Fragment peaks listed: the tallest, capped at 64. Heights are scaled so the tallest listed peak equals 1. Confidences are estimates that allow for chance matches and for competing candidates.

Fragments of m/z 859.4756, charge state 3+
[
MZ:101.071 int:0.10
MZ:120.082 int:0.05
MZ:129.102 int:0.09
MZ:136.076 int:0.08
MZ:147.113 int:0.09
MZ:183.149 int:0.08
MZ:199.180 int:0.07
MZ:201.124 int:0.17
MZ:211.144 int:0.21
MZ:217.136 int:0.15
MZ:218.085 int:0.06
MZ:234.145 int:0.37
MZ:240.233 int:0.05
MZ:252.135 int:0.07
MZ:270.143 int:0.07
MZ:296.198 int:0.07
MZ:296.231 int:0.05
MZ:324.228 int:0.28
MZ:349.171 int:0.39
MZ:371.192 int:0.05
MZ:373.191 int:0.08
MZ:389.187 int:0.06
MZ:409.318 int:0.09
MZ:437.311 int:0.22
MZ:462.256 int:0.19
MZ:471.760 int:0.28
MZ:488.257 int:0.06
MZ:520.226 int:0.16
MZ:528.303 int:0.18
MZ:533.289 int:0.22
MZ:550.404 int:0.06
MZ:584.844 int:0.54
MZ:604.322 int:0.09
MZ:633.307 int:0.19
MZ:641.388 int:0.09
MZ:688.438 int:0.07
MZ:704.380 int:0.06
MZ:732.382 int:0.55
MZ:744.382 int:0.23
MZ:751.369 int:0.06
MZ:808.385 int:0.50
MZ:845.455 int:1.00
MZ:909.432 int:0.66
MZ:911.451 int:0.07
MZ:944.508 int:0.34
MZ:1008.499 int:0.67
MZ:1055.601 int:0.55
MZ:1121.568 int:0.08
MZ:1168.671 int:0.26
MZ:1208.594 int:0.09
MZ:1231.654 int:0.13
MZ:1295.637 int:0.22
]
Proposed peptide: MLQM[Oxidation]LVLPLIISSLVTGM[Oxidation]AALDSK
Match confidence: 0.60
Close rivals: M[Oxidation]LQMLVLPLIISSLVTGM[Oxidation]AALDSK (0.40)
Protein: Excitatory amino acid transporter 1 (Slc1a3, P56564)
Protein positions: 91-114
What each peak is under the best match:
[
MZ:101.071 int:0.10 ion:immonium Q
MZ:120.082 int:0.05 ion:n/a
MZ:129.102 int:0.09 ion:y1-18
MZ:136.076 int:0.08 ion:n/a
MZ:147.113 int:0.09 ion:y1
MZ:183.149 int:0.08 ion:internal-LP-28
MZ:199.180 int:0.07 ion:n/a
MZ:201.124 int:0.17 ion:internal-IS
MZ:211.144 int:0.21 ion:internal-LP
MZ:217.136 int:0.15 ion:a2
MZ:218.085 int:0.06 ion:n/a
MZ:234.145 int:0.37 ion:y2
MZ:240.233 int:0.05 ion:n/a
MZ:252.135 int:0.07 ion:n/a
MZ:270.143 int:0.07 ion:n/a
MZ:296.198 int:0.07 ion:n/a
MZ:296.231 int:0.05 ion:n/a
MZ:324.228 int:0.28 ion:internal-LPL
MZ:349.171 int:0.39 ion:y3
MZ:371.192 int:0.05 ion:internal-AALD
MZ:373.191 int:0.08 ion:b3
MZ:389.187 int:0.06 ion:internal-LQM[Oxidation]
MZ:409.318 int:0.09 ion:n/a
MZ:437.311 int:0.22 ion:internal-LPLI
MZ:462.256 int:0.19 ion:y4
MZ:471.760 int:0.28 ion:n/a
MZ:488.257 int:0.06 ion:n/a
MZ:520.226 int:0.16 ion:b4
MZ:528.303 int:0.18 ion:n/a
MZ:533.289 int:0.22 ion:y5
MZ:550.404 int:0.06 ion:n/a
MZ:584.844 int:0.54 ion:n/a
MZ:604.322 int:0.09 ion:y6
MZ:633.307 int:0.19 ion:b5
MZ:641.388 int:0.09 ion:n/a
MZ:688.438 int:0.07 ion:n/a
MZ:704.380 int:0.06 ion:a6
MZ:732.382 int:0.55 ion:b6
MZ:744.382 int:0.23 ion:y8-64
MZ:751.369 int:0.06 ion:y7
MZ:808.385 int:0.50 ion:y8
MZ:845.455 int:1.00 ion:b7
MZ:909.432 int:0.66 ion:y9
MZ:911.451 int:0.07 ion:n/a
MZ:944.508 int:0.34 ion:y10-64
MZ:1008.499 int:0.67 ion:y10
MZ:1055.601 int:0.55 ion:b9
MZ:1121.568 int:0.08 ion:y11
MZ:1168.671 int:0.26 ion:b10
MZ:1208.594 int:0.09 ion:n/a
MZ:1231.654 int:0.13 ion:y13-64
MZ:1295.637 int:0.22 ion:y13
]

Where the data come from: Source species: Mus musculus. Experimental condition: material: brain lysate; extract: RNA pulldown eluate (biotin elution). The proteins were cleaved with trypsin. Run on Q Exactive HF.